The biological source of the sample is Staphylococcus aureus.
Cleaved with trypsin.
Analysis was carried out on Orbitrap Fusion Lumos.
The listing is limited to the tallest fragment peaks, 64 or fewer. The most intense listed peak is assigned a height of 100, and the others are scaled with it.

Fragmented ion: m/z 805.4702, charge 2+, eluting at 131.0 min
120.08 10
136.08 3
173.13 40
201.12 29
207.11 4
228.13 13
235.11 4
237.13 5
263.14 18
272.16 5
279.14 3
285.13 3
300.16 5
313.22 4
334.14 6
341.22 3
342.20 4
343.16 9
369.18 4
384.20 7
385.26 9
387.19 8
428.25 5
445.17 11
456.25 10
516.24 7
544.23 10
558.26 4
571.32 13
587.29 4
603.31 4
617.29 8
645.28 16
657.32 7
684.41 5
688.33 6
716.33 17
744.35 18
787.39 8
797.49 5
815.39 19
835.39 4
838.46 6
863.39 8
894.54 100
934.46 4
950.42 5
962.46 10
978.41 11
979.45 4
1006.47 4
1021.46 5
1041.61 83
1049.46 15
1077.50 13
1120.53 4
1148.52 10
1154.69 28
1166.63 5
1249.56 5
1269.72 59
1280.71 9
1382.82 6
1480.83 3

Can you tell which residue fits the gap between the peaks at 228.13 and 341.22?
The residue mass of leucine or isoleucine (L/I) is 113.08, which matches the gap of 113.09.

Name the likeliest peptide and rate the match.
GGIIDIFPLIGEPIR
Conf.: 0.99

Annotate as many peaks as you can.
immonium F 120.08 | b3 228.13 | IGE internal 300.16 | a4 313.22 | b4 341.22 | IID internal 342.20 | y3 385.26 | a5 428.25 | b5 456.25 | y5 571.32 | y6 684.41 | y7 797.49 | y8 894.54 | y9 1041.61 | y10 1154.69 | y11 1269.72 | y12 1382.82

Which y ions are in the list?
y3, y5, y6, y7, y8, y9, y10, y11 and y12.

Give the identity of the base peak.
m/z: 894.54 | Ion: y8 | Description: the last 8 residues (PLIGEPIR), charge 1+